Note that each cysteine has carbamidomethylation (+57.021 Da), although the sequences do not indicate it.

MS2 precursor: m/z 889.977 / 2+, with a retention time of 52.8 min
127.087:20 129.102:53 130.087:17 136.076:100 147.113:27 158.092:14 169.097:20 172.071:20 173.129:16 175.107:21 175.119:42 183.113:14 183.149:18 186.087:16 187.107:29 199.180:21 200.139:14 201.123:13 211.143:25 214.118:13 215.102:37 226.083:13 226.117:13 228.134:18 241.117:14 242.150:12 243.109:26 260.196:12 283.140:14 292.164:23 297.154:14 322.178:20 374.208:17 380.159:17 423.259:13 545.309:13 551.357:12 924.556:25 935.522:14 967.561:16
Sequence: VDVNGNNAAPLYKYLK
Posterior probability: 90%
Modified residues: none | Residues whose order the peaks leave open: V1-D2, V3-A9, P10-Y12
Assignments:
ion	m/z
y1	147.113
y2	260.196
y3	423.259
y4	551.357
y7	924.556
b2	215.102
y1-H2O	129.102
y1-NH3	130.087
a2	187.107
PLY internal	374.208
Y immonium	136.076

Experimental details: For digestion, trypsin was used. Ion dissociation was performed by HCD.